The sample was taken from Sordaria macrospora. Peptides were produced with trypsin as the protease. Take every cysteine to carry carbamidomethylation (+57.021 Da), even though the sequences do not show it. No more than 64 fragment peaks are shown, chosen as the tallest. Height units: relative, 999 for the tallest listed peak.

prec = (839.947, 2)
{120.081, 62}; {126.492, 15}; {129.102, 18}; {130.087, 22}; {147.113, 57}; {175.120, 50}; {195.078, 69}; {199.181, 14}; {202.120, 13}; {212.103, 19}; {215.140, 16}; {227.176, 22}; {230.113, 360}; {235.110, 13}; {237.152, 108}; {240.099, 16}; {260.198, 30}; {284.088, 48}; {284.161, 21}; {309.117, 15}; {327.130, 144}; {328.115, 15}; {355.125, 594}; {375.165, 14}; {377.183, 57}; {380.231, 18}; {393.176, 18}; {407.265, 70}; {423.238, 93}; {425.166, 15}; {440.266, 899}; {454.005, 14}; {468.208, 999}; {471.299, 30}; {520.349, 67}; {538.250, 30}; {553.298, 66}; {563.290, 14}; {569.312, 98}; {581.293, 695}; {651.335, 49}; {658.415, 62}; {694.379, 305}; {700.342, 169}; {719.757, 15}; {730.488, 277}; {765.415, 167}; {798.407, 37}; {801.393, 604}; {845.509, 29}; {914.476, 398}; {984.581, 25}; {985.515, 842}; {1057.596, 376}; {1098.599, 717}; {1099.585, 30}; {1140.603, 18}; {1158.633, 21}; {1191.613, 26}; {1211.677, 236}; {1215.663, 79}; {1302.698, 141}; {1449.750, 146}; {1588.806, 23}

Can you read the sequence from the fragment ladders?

The precursor sits at m/z 839.947 with charge 2+, so the neutral mass is 1677.879 Da.

From the C-terminus, the y series, with water plus one proton (19.018) as its origin:
y1 147.113: +128.095 = K
y2 260.198: +113.085 = L/I
y3 407.265: +147.067 = F
y4 520.349: +113.084 = L/I
y6 730.488: +210.139 = a gap (could be L/I + P, in either order)
y7 845.509: +115.021 = D
y9 1057.596: +212.087 = a gap (could be D + P, in either order)
y10 1158.633: +101.037 = T
y11 1215.663: +57.030 = G
y12 1302.698: +87.035 = S
y13 1449.750: +147.052 = F
What is left from the last y ion to MH+: 229.14 = a gap (could be K + T, in either order)

The b ladder begins at 1.007 (a proton) and is read from the N-terminus:
b2 230.113: +229.106 = a gap (could be Q + T, in either order)
b3 377.183: +147.070 = F

These steps get as far as <gap 229.106>FSGT<gap 212.087>D<gap 210.139>LFLK, leaving the gaps open. Each L may be isoleucine.

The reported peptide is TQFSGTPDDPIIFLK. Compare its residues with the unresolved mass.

Gap 229.106 -> TQ (229.106)
Gap 212.087 -> PD (212.080)
Gap 210.139 -> PI (210.137)
Calculated mass 1677.861 Da; observed 1677.879 Da.

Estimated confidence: 0.90
Matched peaks: 120.081: immonium F, 129.102: y1-H2O, 130.087: y1-NH3, 147.113: y1, 202.120: a2, 212.103: b2-H2O, 230.113: b2, 260.198: y2, 377.183: b3, 407.265: y3, 520.349: y4, 730.488: y6, 845.509: y7, 1057.596: y9, 1158.633: y10, 1215.663: y11, 1302.698: y12, 1449.750: y13